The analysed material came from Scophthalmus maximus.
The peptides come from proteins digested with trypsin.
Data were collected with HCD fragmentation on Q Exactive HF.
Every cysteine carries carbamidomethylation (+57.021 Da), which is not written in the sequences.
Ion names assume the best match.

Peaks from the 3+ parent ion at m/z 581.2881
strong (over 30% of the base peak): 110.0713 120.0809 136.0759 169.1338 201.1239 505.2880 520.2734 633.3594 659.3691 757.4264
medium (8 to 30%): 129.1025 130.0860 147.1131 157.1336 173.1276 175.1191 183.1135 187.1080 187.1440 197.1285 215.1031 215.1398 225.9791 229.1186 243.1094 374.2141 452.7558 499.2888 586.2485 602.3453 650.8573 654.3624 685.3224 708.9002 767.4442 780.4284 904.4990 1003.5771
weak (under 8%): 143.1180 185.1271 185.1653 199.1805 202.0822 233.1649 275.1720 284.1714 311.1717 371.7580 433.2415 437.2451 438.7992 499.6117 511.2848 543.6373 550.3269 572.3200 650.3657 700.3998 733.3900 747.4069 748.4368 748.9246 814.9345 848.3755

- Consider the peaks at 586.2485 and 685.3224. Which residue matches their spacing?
  A difference of 99.0739 is observed; it matches valine (V), residue mass 99.0684.

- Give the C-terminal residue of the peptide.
  That is lysine (K).

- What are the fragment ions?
  147.1131 y_1 +K
275.1720 y_3 +GA
433.2415 y_5 +SA
520.2734 y_6 +S
633.3594 y_7 +L
780.4284 y_8 +F
215.1031 b_2 +DV
586.2485 b_5 +NQE
685.3224 b_6 +V
848.3755 b_7 +Y
129.1025 y_1-H2O
130.0860 y_1-NH3
201.1239 y_2-NH3
187.1080 a_2
120.0809 Imm-F
136.0759 Imm-Y

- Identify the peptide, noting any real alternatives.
  DVNQEVYNFLSSAGAK
How sure: 90%
Likely co-fragmented peptide: LDPVNSIVHLLQEHK [z=3] - b_2 229.1186, y_2 284.1714, y_5 654.3624, y_6 767.4442, y_7 904.4990, y_8 1003.5771